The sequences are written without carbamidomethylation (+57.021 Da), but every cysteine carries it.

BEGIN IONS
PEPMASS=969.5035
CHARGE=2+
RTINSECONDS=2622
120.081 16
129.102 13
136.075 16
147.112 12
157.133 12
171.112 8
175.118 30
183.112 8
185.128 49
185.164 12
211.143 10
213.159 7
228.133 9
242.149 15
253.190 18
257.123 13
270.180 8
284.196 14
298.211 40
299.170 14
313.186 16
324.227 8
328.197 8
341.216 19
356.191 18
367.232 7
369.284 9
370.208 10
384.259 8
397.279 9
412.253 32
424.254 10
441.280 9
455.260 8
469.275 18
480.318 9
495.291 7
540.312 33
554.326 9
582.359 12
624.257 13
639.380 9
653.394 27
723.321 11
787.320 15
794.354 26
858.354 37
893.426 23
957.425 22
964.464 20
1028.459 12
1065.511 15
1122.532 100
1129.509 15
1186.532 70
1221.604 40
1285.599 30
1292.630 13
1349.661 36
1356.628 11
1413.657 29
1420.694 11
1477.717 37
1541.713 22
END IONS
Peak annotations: y1 +R (175.12); y5 (624.26); y6 +Y (787.32); y7 +A (858.35); y8 +V (957.43); y9 +A (1028.46); y10 +T (1129.51); y11 +G (1186.53); y12 +V (1285.60); y13 +A (1356.63); y14 +G (1413.66); y16 +GA (1541.71); b2 +IA (185.13); b3 +I (298.21); b4 +V (397.28); b7 +GAG (582.36); b8 +A (653.39); y6-CH4SO (723.32); y7-CH4SO (794.35); y8-CH4SO (893.43); y9-CH4SO (964.46); y10-CH4SO (1065.51); y11-CH4SO (1122.53); y12-CH4SO (1221.60); y13-CH4SO (1292.63); y14-CH4SO (1349.66); y15-CH4SO (1420.69); y16-CH4SO (1477.72); a2 (157.13); a4 (369.28); internal VGA (228.13); internal AVA (242.15); internal GAGA (257.12); internal IVG (270.18); internal AIV (284.20); internal AGAV (299.17); internal AIVG (341.22); Y immonium (136.08)
Proposed peptides:
* IAIVGAGAVGTAVAYACAM[+15.9949]R: almost certain
Mods: oxidation on M19
Theoretical neutral mass: 1936.9863 Da
Error: +3.2 ppm
Bond coverage: 14 of 19
Observed mass: 1936.992 Da

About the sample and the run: Recorded for this sample: organism: Homo sapiens; material: ancient dental calculus; protein fraction: insoluble (GuHCl). enzyme=trypsin.